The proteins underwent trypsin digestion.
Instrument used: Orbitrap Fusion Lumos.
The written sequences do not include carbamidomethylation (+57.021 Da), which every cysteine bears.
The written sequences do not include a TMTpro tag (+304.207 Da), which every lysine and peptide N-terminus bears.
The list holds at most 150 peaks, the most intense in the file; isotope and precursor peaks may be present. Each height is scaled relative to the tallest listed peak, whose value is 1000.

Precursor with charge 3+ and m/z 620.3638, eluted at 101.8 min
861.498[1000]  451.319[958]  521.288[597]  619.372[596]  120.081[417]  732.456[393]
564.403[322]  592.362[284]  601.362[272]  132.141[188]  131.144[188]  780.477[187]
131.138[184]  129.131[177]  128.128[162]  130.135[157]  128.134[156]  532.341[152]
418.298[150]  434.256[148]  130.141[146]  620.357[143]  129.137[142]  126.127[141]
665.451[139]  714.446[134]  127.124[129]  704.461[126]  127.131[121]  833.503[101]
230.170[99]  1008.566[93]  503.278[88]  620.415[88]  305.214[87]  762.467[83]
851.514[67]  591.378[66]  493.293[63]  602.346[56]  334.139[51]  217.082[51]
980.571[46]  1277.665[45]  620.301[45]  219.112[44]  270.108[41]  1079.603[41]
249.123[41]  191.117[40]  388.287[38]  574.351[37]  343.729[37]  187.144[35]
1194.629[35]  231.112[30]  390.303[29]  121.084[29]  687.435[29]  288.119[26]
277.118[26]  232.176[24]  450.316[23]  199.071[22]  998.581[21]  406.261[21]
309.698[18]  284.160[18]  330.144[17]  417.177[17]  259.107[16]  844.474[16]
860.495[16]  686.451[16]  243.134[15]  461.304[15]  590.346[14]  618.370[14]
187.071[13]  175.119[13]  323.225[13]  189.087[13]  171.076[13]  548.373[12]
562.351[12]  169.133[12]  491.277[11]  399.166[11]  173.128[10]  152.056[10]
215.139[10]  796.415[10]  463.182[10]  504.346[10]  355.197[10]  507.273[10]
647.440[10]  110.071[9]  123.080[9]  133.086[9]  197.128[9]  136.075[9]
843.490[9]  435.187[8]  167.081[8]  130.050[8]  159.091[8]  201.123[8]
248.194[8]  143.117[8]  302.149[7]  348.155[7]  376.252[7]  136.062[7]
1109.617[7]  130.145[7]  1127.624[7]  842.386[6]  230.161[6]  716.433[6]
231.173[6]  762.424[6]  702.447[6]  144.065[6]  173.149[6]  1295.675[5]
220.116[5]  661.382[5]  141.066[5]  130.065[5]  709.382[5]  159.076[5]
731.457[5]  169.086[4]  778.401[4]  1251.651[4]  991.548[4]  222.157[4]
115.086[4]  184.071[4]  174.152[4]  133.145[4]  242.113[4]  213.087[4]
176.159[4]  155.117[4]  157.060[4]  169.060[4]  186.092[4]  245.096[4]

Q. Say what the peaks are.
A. imm(F) = 120.081, imm(F) isotope = 121.084, reporter ion = 126.127, reporter ion = 127.124, reporter ion = 127.131, reporter ion = 128.128, reporter ion = 128.134, reporter ion = 129.131, reporter ion = 129.137, reporter ion = 130.135, reporter ion = 130.141, reporter ion = 130.145, reporter ion = 131.138, reporter ion = 131.144, reporter ion = 132.141, reporter ion = 133.145, int. AD-CO = 159.076, int. SI-CO = 173.128, int. AD = 187.071, int. TI-CO = 187.144, int. DT-CO = 189.087, int. FA-CO = 191.117, int. TI-H2O = 197.128, int. DT-H2O = 199.071, int. SI = 201.123, int. TI = 215.139, int. DT = 217.082, int. FA = 219.112, int. FA isotope = 220.116, int. IE = 243.134, int. EF-CO = 249.123, int. EF-H2O = 259.107, int. ADT-H2O = 270.108, int. EF = 277.118, int. ADT = 288.119, tag ion = 305.214, int. EFA-H2O = 330.144, int. FAD = 334.139, int. EFA = 348.155, a1+ = 390.303, b1+ = 418.298, int. FADT = 435.187, y1+ = 451.319, int. EFAD = 463.182, y6-NH3++ = 491.277, a2+ = 504.346, b2+ = 532.341, y2+ = 564.403, a3+ = 591.378, b3-H2O+ = 601.362, b3-NH3+ = 602.346, y3-H2O+ = 647.440, y3+ = 665.451, a4+ = 704.461, b4-H2O+ = 714.446, b4+ = 732.456, y4-H2O+ = 762.467, y4+ = 780.477, y5-H2O+ = 833.503, b5-H2O+ = 843.490, b5-NH3+ = 844.474, y5+ = 851.514, b5+ = 861.498, y6-H2O+ = 980.571, b6-NH3+ = 991.548, y6+ = 998.581, b6+ = 1008.566, b7+ = 1079.603, y7-H2O+ = 1109.617, y7+ = 1127.624, b8+ = 1194.629, b9-H2O+ = 1277.665, b9+ = 1295.675

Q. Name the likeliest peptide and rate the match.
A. LNSIEFADTIK, probability 0.99

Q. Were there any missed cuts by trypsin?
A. None present.

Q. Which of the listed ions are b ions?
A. b1, b2, b4, b5, b6, b7, b8 and b9.